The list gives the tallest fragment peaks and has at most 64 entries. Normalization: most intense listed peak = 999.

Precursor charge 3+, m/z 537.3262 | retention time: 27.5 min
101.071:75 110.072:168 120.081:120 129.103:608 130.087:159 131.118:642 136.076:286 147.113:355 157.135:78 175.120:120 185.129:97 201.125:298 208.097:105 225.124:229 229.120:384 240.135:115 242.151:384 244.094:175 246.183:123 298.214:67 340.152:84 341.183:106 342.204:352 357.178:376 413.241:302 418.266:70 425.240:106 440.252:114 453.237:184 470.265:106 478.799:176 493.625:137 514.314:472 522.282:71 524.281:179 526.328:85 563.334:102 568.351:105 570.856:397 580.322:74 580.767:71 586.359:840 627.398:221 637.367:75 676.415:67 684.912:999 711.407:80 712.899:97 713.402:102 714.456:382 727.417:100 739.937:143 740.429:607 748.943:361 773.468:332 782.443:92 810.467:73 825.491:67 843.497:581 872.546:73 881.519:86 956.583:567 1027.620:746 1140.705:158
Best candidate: LQDLLALEKPATAVK [0.99]
Elemental formula: C73H128N18O22 | Calculated monoisotopic mass: 1608.9451 Da | Precursor mass error: +7.3 ppm | Intensity explained: 76% | Bonds covered: 12 of 14 | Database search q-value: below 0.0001 | Protein: Conserved hypothetical archaeal protein (MMP1637, Q6LWR9) | Protein positions: 13-27
Interpreted peaks: 101.071 [immonium Q], 129.103 [y1-18], 130.087 [y1-17], 147.113 [y1], 157.135 [internal LA-28], 185.129 [internal LA], 201.125 [y4-17(2+)], 225.124 [b2-17], 229.120 [internal DL], 242.151 [b2], 244.094 [internal QD], 246.183 [y2], 298.214 [internal LLA], 340.152 [b3-17], 341.183 [internal PATA], 342.204 [internal DLL], 357.178 [b3], 413.241 [internal DLLA], 418.266 [y4], 440.252 [internal PATAV], 453.237 [b4-17], 470.265 [b4], 478.799 [y9(2+)], 514.314 [y10(2+)], 568.351 [y6-18], 570.856 [y11(2+)], 586.359 [y6], 627.398 [y12(2+)], 684.912 [y13(2+)], 714.456 [y7], 739.937 [y14-18(2+)], 740.429 [y14-17(2+)], 748.943 [y14(2+)], 825.491 [y8-18], 843.497 [y8], 956.583 [y9], 1027.620 [y10], 1140.705 [y11]

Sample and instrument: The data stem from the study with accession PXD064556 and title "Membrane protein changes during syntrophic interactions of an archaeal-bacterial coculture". Species listed for the study: Nitratidesulfovibrio vulgaris str. Hildenborough and Methanococcus maripaludis S2. Sample conditions: material: whole cells; medium: CCMA medium, anaerobic, 37 °C; time: stationary phase. Protease for the digest: trypsin. These are HCD spectra acquired on Orbitrap Exploris 480.